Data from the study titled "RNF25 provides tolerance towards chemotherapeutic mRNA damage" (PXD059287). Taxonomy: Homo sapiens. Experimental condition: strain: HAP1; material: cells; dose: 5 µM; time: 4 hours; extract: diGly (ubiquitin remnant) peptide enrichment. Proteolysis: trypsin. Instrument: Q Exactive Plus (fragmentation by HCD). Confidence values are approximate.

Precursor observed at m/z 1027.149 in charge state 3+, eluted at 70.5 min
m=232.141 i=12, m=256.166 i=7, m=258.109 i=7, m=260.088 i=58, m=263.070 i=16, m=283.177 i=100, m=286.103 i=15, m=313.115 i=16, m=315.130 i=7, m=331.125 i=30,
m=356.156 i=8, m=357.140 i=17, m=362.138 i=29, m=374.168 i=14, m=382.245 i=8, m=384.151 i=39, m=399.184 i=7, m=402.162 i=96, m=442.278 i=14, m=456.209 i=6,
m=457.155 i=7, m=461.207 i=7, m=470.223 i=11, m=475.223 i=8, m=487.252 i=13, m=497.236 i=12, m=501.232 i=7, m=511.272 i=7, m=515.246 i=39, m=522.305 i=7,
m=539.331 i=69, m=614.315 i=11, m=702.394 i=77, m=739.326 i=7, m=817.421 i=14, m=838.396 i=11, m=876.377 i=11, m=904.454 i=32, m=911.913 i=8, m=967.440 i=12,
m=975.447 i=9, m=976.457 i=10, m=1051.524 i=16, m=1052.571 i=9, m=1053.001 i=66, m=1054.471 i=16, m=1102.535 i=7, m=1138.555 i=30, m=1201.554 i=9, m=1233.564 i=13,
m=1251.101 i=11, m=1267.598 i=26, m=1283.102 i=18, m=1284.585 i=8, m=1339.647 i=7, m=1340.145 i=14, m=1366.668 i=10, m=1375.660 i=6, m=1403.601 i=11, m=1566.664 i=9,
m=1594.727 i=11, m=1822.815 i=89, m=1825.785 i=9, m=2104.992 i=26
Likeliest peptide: SGDAAIVDM[+15.9949]VPGKPMC[+125.0477]VESFSDYPPLGR
Assignment confidence: 0.90
Alternatives: none
Measured neutral mass: 3078.425 Da
Peak labels: 232.141 = y2, 256.166 = int AAI, 258.109 = int DAA, 260.088 = b3, 263.070 = int DM[+15.9949], 283.177 = int PGK, 313.115 = b4-H2O, 315.130 = int GDAA, 331.125 = b4, 362.138 = int VDM[+15.9949], 374.168 = a5, 382.245 = int VPGK, 384.151 = b5-H2O, 402.162 = b5, 442.278 = y4, 457.155 = int PMC[+125.0477], 461.207 = int VDM[+15.9949]V, 475.223 = int IVDM[+15.9949], 487.252 = a6, 497.236 = b6-H2O, 511.272 = int PGKPM, 515.246 = b6, 522.305 = y5-NH3, 539.331 = y5, 614.315 = b7, 702.394 = y6, 739.326 = int PGKPMC[+125.0477], 817.421 = y7, 876.377 = b9, 904.454 = y8, 911.913 = y15(2+), 967.440 = y16-NH3(2+), 975.447 = b10, 976.457 = b10 M+1, 1051.524 = y9, 1053.001 = y18(2+), 1102.535 = y19(2+), 1138.555 = y10, 1233.564 = y21(2+), 1251.101 = y22-CH4SO(2+), 1267.598 = y11, 1283.102 = y22(2+), 1339.647 = y23(2+), 1340.145 = y23(2+) M+1, 1366.668 = y12, 1594.727 = y13, 1822.815 = y15, 2104.992 = y18